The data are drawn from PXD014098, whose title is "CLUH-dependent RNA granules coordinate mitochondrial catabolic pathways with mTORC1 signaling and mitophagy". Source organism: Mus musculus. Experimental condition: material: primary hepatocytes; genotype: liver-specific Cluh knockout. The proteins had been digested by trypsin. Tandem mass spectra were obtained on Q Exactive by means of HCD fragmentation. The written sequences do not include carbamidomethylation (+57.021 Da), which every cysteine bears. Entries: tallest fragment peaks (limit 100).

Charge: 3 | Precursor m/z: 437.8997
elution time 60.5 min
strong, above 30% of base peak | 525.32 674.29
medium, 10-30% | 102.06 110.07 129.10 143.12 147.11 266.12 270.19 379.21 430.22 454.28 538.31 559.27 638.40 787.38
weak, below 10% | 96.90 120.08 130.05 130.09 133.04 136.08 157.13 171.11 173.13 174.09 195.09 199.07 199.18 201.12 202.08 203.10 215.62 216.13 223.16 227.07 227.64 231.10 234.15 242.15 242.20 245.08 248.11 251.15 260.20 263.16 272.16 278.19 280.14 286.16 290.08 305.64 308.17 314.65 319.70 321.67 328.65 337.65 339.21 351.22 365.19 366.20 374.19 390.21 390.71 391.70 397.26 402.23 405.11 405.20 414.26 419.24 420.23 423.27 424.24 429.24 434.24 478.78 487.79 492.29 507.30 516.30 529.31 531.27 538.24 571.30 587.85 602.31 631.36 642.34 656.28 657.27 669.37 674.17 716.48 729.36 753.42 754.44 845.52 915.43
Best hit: RLCEN[Deamidated]IAGHLK (confidence 99%)
Modified residues: deamidation on N5; Chemical formula: C55H94N18O17S; Error: +0.6 ppm; Matched intensity: 71%; Order not shown by the fragments: R1-L2
Ion assignments: 102.06 Imm-E, 110.07 Imm-H, 129.10 y(1)-H2O, 130.09 y(1)-NH3, 133.04 Imm-C(cam), 147.11 y(1), 195.09 internal GH, 215.62 b(3)++, 223.16 internal HL-CO, 227.07 internal EN[Deamidated]-H2O, 227.64 y(4)++, 242.15 internal IAG, 242.20 a(2), 245.08 internal EN[Deamidated], 251.15 internal HL, 260.20 y(2), 263.16 y(5)++, 266.12 internal AGH, 270.19 b(2), 280.14 b(4)++, 290.08 internal CE, 308.17 internal GHL, 319.70 y(6)++, 328.65 b(5)-H2O++, 337.65 b(5)++, 379.21 internal IAGH, 402.23 a(3), 405.11 internal CEN[Deamidated], 430.22 b(3), 454.28 y(4), 525.32 y(5), 531.27 a(4), 559.27 b(4), 638.40 y(6), 656.28 b(5)-H2O, 657.27 b(5)-NH3, 674.29 b(5), 753.42 y(7), 787.38 b(6), 915.43 b(8)